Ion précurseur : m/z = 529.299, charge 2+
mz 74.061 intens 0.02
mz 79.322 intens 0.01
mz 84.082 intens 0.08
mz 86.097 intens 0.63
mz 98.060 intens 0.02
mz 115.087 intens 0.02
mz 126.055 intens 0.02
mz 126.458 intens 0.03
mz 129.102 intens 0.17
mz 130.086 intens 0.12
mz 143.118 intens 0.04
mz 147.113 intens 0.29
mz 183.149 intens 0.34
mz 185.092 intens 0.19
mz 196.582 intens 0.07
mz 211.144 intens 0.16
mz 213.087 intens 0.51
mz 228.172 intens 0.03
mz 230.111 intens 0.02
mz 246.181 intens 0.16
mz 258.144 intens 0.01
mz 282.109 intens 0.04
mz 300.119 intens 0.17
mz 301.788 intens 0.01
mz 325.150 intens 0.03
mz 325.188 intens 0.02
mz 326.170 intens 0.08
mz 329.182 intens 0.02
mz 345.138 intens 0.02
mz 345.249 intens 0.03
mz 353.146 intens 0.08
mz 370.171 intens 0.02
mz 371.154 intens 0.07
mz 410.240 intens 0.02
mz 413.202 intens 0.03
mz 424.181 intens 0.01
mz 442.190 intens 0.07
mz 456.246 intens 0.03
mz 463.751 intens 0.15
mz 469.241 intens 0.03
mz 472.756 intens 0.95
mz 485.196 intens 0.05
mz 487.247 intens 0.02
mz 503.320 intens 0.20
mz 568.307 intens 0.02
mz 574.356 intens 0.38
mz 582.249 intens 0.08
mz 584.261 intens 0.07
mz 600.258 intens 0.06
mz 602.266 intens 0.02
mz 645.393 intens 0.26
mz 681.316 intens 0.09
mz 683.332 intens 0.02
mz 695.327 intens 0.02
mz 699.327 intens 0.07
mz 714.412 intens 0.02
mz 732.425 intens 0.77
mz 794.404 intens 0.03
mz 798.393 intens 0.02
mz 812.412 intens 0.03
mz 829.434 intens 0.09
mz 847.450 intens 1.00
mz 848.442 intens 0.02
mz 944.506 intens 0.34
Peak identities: y1+ at 147.113; y2+ at 246.181; y3+ at 345.249; y5+ at 503.320; y6+ at 574.356; y7+ at 645.393; y8+ at 732.425; y9+ at 847.450; y10+ at 944.506; y10++ at 472.756; b2+ at 211.144; b3+ at 326.170; b4+ at 413.202; b9+ at 812.412; y1-H2O+ at 129.102; y1-NH3+ at 130.086; y2-H2O+ at 228.172; y8-H2O+ at 714.412; y9-H2O+ at 829.434; y10-H2O++ at 463.751; b9-H2O+ at 794.404; a2+ at 183.149; internal PD-CO at 185.092; internal PD at 213.087; internal GTV at 258.144; internal PDS-H2O at 282.109; internal PDS at 300.119; internal AGTV at 329.182; internal DSAA at 345.138; internal PDSA at 371.154; internal PDSAA at 442.190; immonium T at 74.061; immonium K-NH3 at 84.082; immonium L/I at 86.097
Best hit: LPDSAAGTVVK
Confidence in the match: 0.99
Calculated monoisotopic mass: 1056.5815 Da; Intensity explained: 88%; Backbone bonds with an ion: 9 of 10; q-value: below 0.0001; Protein: Phosphatidate phosphatase APP1 catalytic domain-containing protein (SMACR_08329, A0A8S8ZKM2); Protein positions: 169-179; Protein's organism: Sordaria macrospora; Measured neutral mass: 1056.583 Da; Stretches of unproven order: G7-T8

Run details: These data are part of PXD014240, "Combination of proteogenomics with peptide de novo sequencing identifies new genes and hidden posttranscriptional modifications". Sampled organism(s): Sordaria macrospora. Experimental condition: strain: R19027 (wild type); genotype: wild type; genome: PRJNA391581; material: mycelium; time: 7 days; medium: BMM liquid medium; method: trypsin digestion, pH 8. Protein digestion was performed with trypsin.